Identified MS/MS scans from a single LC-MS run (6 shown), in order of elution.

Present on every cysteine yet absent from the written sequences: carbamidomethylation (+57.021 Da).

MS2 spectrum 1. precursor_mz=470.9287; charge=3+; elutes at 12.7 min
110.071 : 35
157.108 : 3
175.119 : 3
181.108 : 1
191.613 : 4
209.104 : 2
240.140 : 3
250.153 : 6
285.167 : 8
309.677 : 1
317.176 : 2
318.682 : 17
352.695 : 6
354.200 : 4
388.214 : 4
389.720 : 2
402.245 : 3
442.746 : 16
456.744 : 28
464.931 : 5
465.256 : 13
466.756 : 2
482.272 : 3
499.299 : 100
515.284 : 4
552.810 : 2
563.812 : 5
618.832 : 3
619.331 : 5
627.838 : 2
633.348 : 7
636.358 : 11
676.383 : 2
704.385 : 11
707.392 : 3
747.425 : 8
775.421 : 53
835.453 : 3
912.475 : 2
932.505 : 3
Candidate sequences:
#1 RQPPPGAAHPLNR (99%)
Modifications: none | Calculated mass: 1409.7640 Da | Error: +0.2 ppm | Matched intensity: 94% | Observed mass: 1409.764 Da
Peaks accounted for:
110.071	immonium H
157.108	y1-H2O
175.119	y1
181.108	AH-CO internal
191.613	b3²⁺
209.104	AH internal
240.140	b4²⁺
250.153	y4²⁺
285.167	b2
317.176	b6²⁺
318.682	y5²⁺
352.695	b7²⁺
354.200	y6²⁺
388.214	b8²⁺
389.720	y7²⁺
402.245	y3
456.744	b9²⁺
465.256	parent-NH3³⁺
466.756	y9²⁺
482.272	y4-NH3
499.299	y4
515.284	y10²⁺
552.810	b11-H2O²⁺
563.812	y11²⁺
618.832	b12²⁺
619.331	y5-NH3
627.838	y12²⁺
633.348	b6
636.358	y5
704.385	b7
707.392	y6
747.425	a8
775.421	b8
835.453	y8
912.475	b9
932.505	y9

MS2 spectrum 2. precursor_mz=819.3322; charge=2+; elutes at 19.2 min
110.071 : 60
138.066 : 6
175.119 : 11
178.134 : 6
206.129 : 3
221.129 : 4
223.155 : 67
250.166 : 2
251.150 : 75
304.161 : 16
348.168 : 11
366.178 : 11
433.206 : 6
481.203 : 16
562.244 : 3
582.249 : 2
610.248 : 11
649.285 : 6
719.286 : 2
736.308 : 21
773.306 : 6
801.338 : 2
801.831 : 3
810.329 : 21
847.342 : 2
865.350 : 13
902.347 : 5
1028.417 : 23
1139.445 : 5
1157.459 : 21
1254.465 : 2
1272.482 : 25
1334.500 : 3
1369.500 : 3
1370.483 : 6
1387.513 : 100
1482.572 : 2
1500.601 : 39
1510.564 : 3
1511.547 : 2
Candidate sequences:
#1 HLDDEYESSEEER (99%)
Modifications: none | Calculated mass: 1636.6489 Da | Error: +0.6 ppm | Matched intensity: 95% | Observed mass: 1636.650 Da
Peaks accounted for:
110.071	immonium H
175.119	y1
223.155	a2
251.150	b2
304.161	y2
348.168	b3-H2O
366.178	b3
433.206	y3
481.203	b4
562.244	y4
582.249	a5
610.248	b5
649.285	y5
719.286	y6-NH3
736.308	y6
773.306	b6
810.329	parent-H2O²⁺
847.342	y7-H2O
865.350	y7
902.347	b7
1028.417	y8
1139.445	y9-H2O
1157.459	y9
1254.465	y10-H2O
1272.482	y10
1334.500	b11
1369.500	y11-H2O
1370.483	y11-NH3
1387.513	y11
1482.572	y12-H2O
1500.601	y12

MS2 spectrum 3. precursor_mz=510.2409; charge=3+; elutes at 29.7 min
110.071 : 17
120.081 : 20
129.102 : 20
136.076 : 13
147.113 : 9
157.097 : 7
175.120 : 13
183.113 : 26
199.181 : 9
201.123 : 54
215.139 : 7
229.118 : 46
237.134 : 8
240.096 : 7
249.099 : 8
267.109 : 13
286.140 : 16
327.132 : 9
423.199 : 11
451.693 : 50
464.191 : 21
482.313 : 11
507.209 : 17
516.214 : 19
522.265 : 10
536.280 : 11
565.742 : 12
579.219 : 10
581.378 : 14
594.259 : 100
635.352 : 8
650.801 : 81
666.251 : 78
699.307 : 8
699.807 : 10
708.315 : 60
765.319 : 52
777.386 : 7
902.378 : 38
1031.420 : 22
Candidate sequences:
#1 LDIGVEHVSDCER (99%)
Modifications: only the fixed ones | Calculated mass: 1527.6988 Da | Error: +1.4 ppm | Matched intensity: 82% | Observed mass: 1527.701 Da
Peaks accounted for:
110.071	immonium H
129.102	GV-CO internal
157.097	GV internal
175.120	y1
201.123	a2
229.118	b2
237.134	HV internal
249.099	EH-H2O internal
267.109	EH internal
286.140	DIG internal
423.199	GVEH internal
451.693	y7²⁺
464.191	y3
507.209	y8-H2O²⁺
516.214	y8²⁺
579.219	y4
594.259	y10²⁺
650.801	y11²⁺
666.251	y5
699.307	y12-H2O²⁺
699.807	y12-NH3²⁺
708.315	y12²⁺
765.319	y6
902.378	y7
1031.420	y8

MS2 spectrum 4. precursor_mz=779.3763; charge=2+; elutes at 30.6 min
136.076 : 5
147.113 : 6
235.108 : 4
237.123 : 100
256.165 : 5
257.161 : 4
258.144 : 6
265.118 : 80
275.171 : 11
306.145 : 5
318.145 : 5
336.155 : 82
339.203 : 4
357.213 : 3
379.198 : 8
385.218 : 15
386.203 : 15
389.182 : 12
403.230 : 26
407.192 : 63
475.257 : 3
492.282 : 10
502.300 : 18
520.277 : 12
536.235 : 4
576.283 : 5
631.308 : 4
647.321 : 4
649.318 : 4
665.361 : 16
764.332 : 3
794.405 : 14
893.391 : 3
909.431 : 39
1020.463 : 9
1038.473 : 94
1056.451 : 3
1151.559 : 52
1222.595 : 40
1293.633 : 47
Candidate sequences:
#1 TYAAIEDEYVQQK (99%)
Modifications: none | Calculated mass: 1556.7359 Da | Error: +1.4 ppm | Matched intensity: 98% | Observed mass: 1556.738 Da
Peaks accounted for:
136.076	immonium Y
147.113	y1
235.108	YA internal
237.123	a2
256.165	AAI internal
257.161	y2-H2O
258.144	y2-NH3
265.118	b2
275.171	y2
306.145	YAA internal
318.145	b3-H2O
336.155	b3
379.198	a4
385.218	y3-H2O
386.203	y3-NH3
389.182	b4-H2O
403.230	y3
407.192	b4
492.282	a5
502.300	y4
520.277	b5
576.283	y9²⁺
631.308	b6-H2O
647.321	y11²⁺
649.318	b6
665.361	y5
794.405	y6
893.391	b8
909.431	y7
1020.463	y8-H2O
1038.473	y8
1056.451	b9
1151.559	y9
1222.595	y10
1293.633	y11

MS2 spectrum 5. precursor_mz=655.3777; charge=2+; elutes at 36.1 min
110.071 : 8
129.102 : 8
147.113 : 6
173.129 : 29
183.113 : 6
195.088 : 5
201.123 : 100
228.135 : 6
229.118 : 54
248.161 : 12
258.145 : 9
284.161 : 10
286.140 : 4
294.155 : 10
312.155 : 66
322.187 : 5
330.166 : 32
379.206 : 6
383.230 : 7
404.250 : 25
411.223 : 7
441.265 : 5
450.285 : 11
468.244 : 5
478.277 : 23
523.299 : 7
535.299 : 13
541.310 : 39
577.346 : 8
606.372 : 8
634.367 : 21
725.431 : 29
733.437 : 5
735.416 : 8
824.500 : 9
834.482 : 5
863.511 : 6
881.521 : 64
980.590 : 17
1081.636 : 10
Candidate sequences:
#1 DLTVGVALHGVTK (99%)
Modifications: none | Calculated mass: 1308.7402 Da | Error: +0.5 ppm | Matched intensity: 77% | Observed mass: 1308.741 Da
Peaks accounted for:
110.071	immonium H
129.102	y1-H2O
147.113	y1
195.088	HG internal
201.123	a2
228.135	GVA internal
229.118	b2
248.161	y2
258.145	TVG internal
294.155	HGV internal
312.155	b3-H2O
322.187	ALH internal
330.166	b3
404.250	y4
411.223	b4-H2O
441.265	y9²⁺
468.244	b5-H2O
523.299	y5-H2O
541.310	y5
725.431	y7
824.500	y8
863.511	y9-H2O
881.521	y9
980.590	y10
1081.636	y11

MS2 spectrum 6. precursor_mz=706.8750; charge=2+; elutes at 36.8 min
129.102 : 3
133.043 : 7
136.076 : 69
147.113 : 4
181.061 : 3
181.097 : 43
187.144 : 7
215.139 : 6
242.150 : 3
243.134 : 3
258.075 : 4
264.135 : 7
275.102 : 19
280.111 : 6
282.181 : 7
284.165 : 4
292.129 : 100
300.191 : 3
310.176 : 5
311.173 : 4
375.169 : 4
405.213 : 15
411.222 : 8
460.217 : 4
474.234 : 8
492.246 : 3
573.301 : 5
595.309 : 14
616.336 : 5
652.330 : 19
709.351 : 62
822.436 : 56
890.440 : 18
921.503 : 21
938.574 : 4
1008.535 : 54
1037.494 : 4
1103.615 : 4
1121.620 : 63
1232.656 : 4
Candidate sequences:
#1 YQLSVIGGPSTYK (99%)
Modifications: none | Calculated mass: 1411.7347 Da | Error: +0.5 ppm | Matched intensity: 82% | Observed mass: 1411.735 Da
Peaks accounted for:
129.102	y1-H2O
136.076	immonium Y
147.113	y1
242.150	QL internal
264.135	a2
275.102	b2-NH3
282.181	LSV-H2O internal
292.129	b2
300.191	LSV internal
310.176	y2
405.213	b3
411.222	y3
474.234	b4-H2O
492.246	b4
573.301	b5-H2O
595.309	y5
616.336	y12-H2O²⁺
652.330	y6
709.351	y7
822.436	y8
921.503	y9
1008.535	y10
1103.615	y11-H2O
1121.620	y11
1232.656	y12-NH3

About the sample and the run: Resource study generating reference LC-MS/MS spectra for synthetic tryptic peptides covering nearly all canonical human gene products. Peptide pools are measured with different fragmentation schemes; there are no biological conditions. Experimental condition: run type: standard. Precursor fragmentation: HCD. These are synthetic peptides, not a digest.